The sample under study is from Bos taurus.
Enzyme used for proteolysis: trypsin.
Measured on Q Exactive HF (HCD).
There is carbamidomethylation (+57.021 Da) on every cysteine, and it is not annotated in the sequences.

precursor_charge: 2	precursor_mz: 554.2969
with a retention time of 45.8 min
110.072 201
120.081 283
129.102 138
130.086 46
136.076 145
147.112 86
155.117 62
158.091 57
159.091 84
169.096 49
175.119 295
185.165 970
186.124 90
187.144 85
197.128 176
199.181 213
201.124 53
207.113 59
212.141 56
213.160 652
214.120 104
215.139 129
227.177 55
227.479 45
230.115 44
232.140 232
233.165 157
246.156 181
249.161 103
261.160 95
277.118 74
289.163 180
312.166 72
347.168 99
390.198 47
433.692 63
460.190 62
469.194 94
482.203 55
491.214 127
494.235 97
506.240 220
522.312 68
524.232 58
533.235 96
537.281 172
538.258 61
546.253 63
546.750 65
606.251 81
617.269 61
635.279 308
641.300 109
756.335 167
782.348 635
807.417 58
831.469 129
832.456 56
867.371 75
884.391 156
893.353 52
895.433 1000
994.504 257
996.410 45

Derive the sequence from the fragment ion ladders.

For the precursor at m/z 554.2969 in charge state 2+, the neutral mass is 1106.579 Da.

Here is the y series, read from the C-terminus and starting from water plus a proton (19.018):
y1 175.119: +156.101 = R
y2 246.156: +71.037 = A
y4 506.240: +260.084 = perhaps E + M (order unknown)
y5 635.279: +129.039 = E
y6 782.348: +147.069 = F
y7 895.433: +113.085 = L/I
y8 994.504: +99.071 = V
Gap between the last y ion and the whole peptide (MH+): 113.08 = L/I

That gives LVLFE[260.084 Da]AR; these steps do not settle the rest. Any L could be I.

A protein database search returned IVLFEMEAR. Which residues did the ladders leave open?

260.084 = ME (calculated 260.083)
Peptide mass: 1106.579 Da (calculated).

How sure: 99%
Peak annotations: 175.12: y1 | 246.16: y2 | 506.24: y4 | 635.28: y5 | 782.35: y6 | 895.43: y7 | 994.50: y8 | 213.16: b2 | 158.09: y1-NH3 | 617.27: y5-H2O | 185.17: a2 | 233.17: internal LF-CO | 261.16: internal LF | 277.12: internal FE | 120.08: imm(F)